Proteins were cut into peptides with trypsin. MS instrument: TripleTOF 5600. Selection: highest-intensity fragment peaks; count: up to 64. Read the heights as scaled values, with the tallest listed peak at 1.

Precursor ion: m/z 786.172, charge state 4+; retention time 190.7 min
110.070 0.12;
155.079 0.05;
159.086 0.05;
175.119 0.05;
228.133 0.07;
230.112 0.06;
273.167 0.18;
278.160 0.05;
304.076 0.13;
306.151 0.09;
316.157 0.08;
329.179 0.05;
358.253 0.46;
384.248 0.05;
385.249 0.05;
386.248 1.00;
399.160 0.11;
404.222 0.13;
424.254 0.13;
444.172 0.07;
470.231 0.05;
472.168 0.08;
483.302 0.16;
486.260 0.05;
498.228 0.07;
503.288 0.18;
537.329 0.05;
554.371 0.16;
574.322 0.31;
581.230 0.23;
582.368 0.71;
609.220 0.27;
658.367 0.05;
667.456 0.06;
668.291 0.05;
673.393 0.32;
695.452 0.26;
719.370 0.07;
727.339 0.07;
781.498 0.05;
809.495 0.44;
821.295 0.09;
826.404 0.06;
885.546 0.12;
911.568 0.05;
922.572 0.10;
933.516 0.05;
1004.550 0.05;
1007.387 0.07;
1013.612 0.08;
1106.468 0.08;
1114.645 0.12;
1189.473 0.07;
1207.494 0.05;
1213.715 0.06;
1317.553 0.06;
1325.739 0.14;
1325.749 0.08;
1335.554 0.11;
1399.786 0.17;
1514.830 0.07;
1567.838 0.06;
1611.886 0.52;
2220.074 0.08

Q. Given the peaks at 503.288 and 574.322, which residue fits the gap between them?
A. The difference is 71.034, which corresponds to alanine (A), residue mass 71.037.

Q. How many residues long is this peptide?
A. 29 residues in total.

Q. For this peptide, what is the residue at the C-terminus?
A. Arginine [R].

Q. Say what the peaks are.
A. 386.248 is b3; 582.368 is b5; 1611.886 is y15; 358.253 is a3; 809.495 is b7; 673.393 is y7; 574.322 is y6; 609.220 is internal PGC[Methylthio]PAH; 695.452 is b6; 273.167 is b2; 503.288 is y5; 1399.786 is y13; 554.371 is a5; 483.302 is b4; 304.076 is internal PGC[Methylthio]; 404.222 is y4; 424.254 is internal PVIN; 110.070 is immonium H; 1114.645 is y11; 885.546 is y9; 399.160 is internal PDW; 922.572 is b8; 306.151 is internal PAH; 2220.074 is y21; 316.157 is y3-NH3; 1013.612 is y10; 1514.830 is y14; 727.339 is internal PDWVTQ; 228.133 is internal IN; 498.228 is internal PDWV; 1213.715 is y12; 230.112 is internal TQ; 667.456 is a6; 781.498 is a7; 155.079 is internal PG; 175.119 is y1; 329.179 is internal VTQ; 486.260 is y5-NH3

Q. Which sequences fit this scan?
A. [iTRAQ4plex]-AGLPVINIPGC[Methylthio]PAHPDWVTQVLVAVATGR (confident, 99%)

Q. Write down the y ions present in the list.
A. y1, y4, y5, y6, y7, y9, y10, y11, y12, y13, y14, y15 and y21.

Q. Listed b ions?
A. b2, b3, b4, b5, b6, b7 and b8.

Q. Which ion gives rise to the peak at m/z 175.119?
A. Peak m/z 175.119 -> y1: the last residue (R), charge 1+.

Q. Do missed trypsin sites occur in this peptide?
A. None were missed.